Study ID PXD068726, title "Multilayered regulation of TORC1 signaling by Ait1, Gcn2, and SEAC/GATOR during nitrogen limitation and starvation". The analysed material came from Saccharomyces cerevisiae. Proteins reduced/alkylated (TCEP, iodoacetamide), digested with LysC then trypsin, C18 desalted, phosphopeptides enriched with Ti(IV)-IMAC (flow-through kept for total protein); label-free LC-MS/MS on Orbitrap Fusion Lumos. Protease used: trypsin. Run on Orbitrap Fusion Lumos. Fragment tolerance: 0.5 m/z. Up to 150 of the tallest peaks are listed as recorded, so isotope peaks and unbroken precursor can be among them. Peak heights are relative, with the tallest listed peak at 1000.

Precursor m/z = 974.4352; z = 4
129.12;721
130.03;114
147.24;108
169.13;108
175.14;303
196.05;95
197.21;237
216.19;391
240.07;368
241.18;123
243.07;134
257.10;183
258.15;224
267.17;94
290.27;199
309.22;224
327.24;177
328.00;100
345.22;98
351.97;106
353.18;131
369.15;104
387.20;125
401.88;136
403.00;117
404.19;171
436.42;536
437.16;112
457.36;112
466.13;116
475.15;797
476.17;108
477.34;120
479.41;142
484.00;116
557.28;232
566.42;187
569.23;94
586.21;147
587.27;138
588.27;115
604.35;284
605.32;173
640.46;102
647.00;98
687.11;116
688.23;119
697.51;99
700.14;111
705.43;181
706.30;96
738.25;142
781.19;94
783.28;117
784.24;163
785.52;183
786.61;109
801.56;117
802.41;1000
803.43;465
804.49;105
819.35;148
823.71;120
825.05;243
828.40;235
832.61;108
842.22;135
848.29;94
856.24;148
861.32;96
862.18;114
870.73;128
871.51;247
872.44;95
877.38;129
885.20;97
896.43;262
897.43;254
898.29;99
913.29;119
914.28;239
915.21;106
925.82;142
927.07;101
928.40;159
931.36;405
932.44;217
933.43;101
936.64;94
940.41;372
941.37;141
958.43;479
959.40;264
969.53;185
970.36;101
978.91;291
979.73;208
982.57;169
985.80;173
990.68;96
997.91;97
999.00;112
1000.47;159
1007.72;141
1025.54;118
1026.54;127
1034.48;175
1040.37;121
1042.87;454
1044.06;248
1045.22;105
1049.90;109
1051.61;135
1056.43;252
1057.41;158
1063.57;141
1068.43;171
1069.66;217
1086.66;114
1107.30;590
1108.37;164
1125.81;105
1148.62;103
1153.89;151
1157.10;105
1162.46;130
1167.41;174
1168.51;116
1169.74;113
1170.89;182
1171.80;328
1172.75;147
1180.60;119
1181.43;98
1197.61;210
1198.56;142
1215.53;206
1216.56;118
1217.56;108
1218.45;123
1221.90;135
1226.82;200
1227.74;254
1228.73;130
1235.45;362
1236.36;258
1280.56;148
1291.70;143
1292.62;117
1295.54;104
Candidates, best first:
#1 [Acetyl]-SSKPDTGSEISGPQRQEEQEQQIEQSS[Phospho]PTEANDR (prob. 90%)
Theoretical neutral mass: 3893.6825 Da | Precursor error: +7.5 ppm | Bond coverage: 14 of 33 | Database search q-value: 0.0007 | Protein: Adenylate cyclase (CYR1, P08678) | Neutral mass: 3893.712 Da | Order not fixed by the main ion series: S1-K3, P4-D5, T6-E9, I10-S11, G12-Q19, E24-Q25, S26-P28, N32-D33
Annotated peaks:
- y1, 175.14
- y3, 404.19
- y4, 475.15
- y5, 604.35
- y6, 705.43
- y9, 1056.43
- b3, 345.22
- b5, 557.28
- b9, 931.36
- b11++, 566.42
- b19++, 1042.87
- b20++, 1107.30
- b22++, 1235.45
- b23++, 1291.70
- y3-NH3, 387.20
- y8-H3PO4++, 436.42
- y9-H3PO4, 958.43
- y11-H3PO4, 1215.53
- y11-H2O, 1295.54
- b8++ or y7++, 401.88
- y7 or b8, 802.41
- y4 isotope, 476.17
- y6 isotope, 706.30
- b9 isotope, 932.44
- y9-H3PO4 isotope, 959.40
- y9 isotope, 1057.41
- y11-H3PO4 isotope, 1216.56